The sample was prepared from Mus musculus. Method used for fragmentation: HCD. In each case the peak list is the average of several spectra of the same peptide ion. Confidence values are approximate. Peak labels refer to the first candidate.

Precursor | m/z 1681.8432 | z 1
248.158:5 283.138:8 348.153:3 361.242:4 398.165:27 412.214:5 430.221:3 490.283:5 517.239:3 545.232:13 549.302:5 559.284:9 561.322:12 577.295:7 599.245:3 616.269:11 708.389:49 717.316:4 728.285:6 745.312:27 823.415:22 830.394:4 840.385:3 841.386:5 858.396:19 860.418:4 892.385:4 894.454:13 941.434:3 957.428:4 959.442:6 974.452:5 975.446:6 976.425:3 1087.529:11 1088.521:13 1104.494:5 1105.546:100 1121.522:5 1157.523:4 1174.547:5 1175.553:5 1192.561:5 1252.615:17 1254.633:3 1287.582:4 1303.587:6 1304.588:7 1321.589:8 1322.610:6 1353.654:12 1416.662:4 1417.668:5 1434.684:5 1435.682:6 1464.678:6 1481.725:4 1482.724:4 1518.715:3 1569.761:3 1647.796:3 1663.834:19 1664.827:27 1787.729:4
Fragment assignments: y_2 +TK = 248.158, y_3 +I = 361.242, y_4 +E = 490.283, y_5 +A = 561.322, y_6 +F = 708.389, y_7 +D = 823.415, y_8 +A = 894.454, y_10 +PN = 1105.546, y_11 +F = 1252.615, y_12 +T = 1353.654, y_13 +Q = 1481.725, b_4 = 430.221, b_5 +F = 577.295, b_9 = 974.452, b_10 +F = 1121.522, b_11 +A = 1192.561, b_12 +E = 1321.589, b_13 +I = 1434.684, y_10-18 = 1087.529, y_10-17 = 1088.521, y_13-17 = 1464.678, b_9-17 = 957.428, b_10-17 = 1104.494, b_11-18 = 1174.547, b_12-18 = 1303.587, b_12-17 = 1304.588, b_13-18 = 1416.662, b_13-17 = 1417.668, b_14-17 = 1518.715, a_5 = 549.302, parent-18 = 1663.834, parent-17 = 1664.827, int. PNA = 283.138, int. FAE = 348.153, int. PNAD = 398.165, int. PNADF = 545.232, int. PNADFA = 616.269, b_9 iso1 = 975.446, b_11-18 iso1 = 1175.553, b_12 iso1 = 1322.610, b_13 iso1 = 1435.682, y_13 iso1 = 1482.724
Best hit: LSQTFPNADFAEITK
Conf.: 99%
Backbone bonds with an ion: 11 of 14; Protein: Albumin (Alb, P07724); Position in protein: 243-257